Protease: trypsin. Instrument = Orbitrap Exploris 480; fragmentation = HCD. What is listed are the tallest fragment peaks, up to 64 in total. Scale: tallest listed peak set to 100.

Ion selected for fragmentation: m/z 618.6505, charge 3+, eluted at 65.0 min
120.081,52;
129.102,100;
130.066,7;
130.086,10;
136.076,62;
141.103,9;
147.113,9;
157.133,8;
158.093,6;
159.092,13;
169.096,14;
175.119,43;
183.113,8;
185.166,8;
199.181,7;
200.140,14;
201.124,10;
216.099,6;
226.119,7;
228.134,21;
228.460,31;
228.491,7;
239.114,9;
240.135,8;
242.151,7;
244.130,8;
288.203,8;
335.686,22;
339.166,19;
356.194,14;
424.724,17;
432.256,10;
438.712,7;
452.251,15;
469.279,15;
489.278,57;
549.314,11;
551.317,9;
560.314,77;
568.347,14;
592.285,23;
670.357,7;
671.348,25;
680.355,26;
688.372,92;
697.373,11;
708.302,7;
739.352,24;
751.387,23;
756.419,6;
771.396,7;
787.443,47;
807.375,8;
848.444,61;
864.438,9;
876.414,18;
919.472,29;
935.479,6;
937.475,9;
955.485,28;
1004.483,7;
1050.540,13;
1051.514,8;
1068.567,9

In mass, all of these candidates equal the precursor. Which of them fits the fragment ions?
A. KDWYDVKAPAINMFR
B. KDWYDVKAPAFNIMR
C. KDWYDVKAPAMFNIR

Option: C; peptide: KDWYDVKAPAMFNIR. Matched b and y fragment ions: 10 for A, 10 for B and 12 for C.

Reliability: almost certain, 99%
Fragment matches: 175.12 is y1; 288.20 is y2; 549.31 is y4; 680.36 is y5; 751.39 is y6; 848.44 is y7; 424.72 is y7^2; 919.47 is y8; 244.13 is b2; 708.30 is b5; 807.38 is b6; 935.48 is b7; 158.09 is y1-NH3; 226.12 is b2-H2O; 240.14 is int. APA; 120.08 is imm. F; 136.08 is imm. Y; 159.09 is imm. W